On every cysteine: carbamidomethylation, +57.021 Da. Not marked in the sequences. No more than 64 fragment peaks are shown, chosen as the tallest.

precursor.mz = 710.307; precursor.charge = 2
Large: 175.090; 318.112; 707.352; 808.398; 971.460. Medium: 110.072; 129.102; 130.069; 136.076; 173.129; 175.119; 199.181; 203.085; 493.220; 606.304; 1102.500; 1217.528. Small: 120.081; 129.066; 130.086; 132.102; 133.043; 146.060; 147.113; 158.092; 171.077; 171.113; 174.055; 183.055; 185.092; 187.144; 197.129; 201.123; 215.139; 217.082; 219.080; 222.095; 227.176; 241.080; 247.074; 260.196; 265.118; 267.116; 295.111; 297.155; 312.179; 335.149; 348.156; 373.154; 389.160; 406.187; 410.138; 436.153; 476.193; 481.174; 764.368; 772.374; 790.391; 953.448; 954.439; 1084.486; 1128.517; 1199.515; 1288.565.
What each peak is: 175.12 [y1] | 335.15 [y2] | 406.19 [y3] | 493.22 [y4] | 606.30 [y5] | 707.35 [y6] | 808.40 [y7] | 971.46 [y8] | 1102.50 [y9] | 1217.53 [y10] | 1288.57 [y11] | 203.09 [b2] | 318.11 [b3] | 158.09 [y1-NH3] | 389.16 [y3-NH3] | 476.19 [y4-NH3] | 790.39 [y7-H2O] | 953.45 [y8-H2O] | 954.44 [y8-NH3] | 1084.49 [y9-H2O] | 1199.52 [y10-H2O] | 175.09 [a2] | 173.13 [int(LS-CO)] | 187.14 [int(TL-CO)] | 197.13 [int(TL-H2O)] | 201.12 [int(LS)] | 215.14 [int(TL)] | 219.08 [int(DM-CO)] | 247.07 [int(DM)] | 265.12 [int(YT)] | 267.12 [int(MY-CO)] | 295.11 [int(MY)] | 410.14 [int(DMY)] | 481.17 [int(ADMY)] | 133.04 [immonium C(cam)] | 136.08 [immonium Y]
Putative peptide: MADMYTTLSACR
Confidence in the match: secure
Mods: only the fixed ones | Molecular formula: C57H94N16O20S3 | Calculated monoisotopic mass: 1418.5992 Da | Bond coverage: 11 of 11 | Precursor neutral mass: 1418.599 Da | Stretches of unproven order: none

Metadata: Organisms in this study: Spodoptera frugiperda and Trichoplusia ni. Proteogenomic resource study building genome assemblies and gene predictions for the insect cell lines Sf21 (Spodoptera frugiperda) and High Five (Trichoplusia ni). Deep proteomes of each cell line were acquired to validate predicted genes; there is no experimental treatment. Experimental condition: strain: Sf21; material: cells; extract: tryptic peptides, high pH reversed-phase prefractionated; method: MaxQuant Andromeda peak list, HCD FTMS. The digest was prepared with trypsin. Charge deconvolution was applied to those fragments whose charge was readable.